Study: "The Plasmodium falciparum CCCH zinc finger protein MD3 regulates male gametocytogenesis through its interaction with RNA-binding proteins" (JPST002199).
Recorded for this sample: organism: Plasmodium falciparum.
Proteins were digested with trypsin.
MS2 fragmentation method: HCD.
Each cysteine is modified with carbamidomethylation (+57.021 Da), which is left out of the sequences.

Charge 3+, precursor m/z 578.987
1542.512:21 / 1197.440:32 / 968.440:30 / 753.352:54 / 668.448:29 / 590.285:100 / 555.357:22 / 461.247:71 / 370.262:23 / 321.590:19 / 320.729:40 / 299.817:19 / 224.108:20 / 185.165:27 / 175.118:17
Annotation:
* 590.285 = y5
* 461.247 = y4
* 753.352 = y6
* 968.440 = y8
* 668.448 = b7
* 555.357 = b6
* 175.118 = y1
Proposed peptide: AGKKAVIVNTYEGQTR - 0.90
Calculated monoisotopic mass: 1733.9424 Da | Backbone bonds with an ion: 7 of 15 | Neutral mass: 1733.939 Da